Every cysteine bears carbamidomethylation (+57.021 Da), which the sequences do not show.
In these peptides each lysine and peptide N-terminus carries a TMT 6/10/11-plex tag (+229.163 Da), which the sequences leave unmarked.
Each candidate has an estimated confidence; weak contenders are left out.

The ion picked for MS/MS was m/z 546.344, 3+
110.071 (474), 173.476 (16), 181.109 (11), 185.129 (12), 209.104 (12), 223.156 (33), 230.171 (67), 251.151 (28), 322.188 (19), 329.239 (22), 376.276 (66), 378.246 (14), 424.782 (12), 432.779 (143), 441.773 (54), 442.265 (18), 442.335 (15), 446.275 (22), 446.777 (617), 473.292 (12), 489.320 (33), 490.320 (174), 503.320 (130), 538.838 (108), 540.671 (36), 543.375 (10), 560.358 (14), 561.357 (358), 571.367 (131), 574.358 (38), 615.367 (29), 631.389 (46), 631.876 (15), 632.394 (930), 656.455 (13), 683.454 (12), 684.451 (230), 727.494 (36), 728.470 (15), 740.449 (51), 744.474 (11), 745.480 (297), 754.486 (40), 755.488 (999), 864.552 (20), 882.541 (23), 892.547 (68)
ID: VLELAHIAANK, probability 99%
Mods: only the fixed ones
Calculated mass: 1636.0078 Da
Intensity explained: 91%
Taxon: Chlamydomonas reinhardtii
Neutral mass: 1636.010 Da
Peak labels: 110.071 (imm. H), 181.109 (internal AH-CO), 185.129 (internal LA), 209.104 (internal AH), 223.156 (internal HI-CO), 230.171 (cleaved tag), 251.151 (internal HI), 322.188 (internal LAH), 329.239 (b1+), 376.276 (y1+), 441.773 (y6++), 446.777 (b6++), 473.292 (y2-NH3+), 490.320 (y2+), 503.320 (b7++), 538.838 (b8++), 540.671 (precursor-NH3+++), 543.375 (a3+), 561.357 (y3+), 571.367 (b3+), 574.358 (b9++), 615.367 (y4-NH3+), 632.394 (y4+), 656.455 (a4+), 684.451 (b4+), 727.494 (a5+), 745.480 (y5+), 755.488 (b5+), 864.552 (a6+), 882.541 (y6+), 892.547 (b6+)

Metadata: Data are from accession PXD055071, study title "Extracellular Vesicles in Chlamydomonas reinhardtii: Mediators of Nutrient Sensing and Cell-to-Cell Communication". The sample was prepared from Chlamydomonas reinhardtii. Sample details: material: extracellular vesicles from culture medium. Enzyme used for proteolysis: trypsin. The instrument in this experiment was Orbitrap Fusion; ions were fragmented by HCD.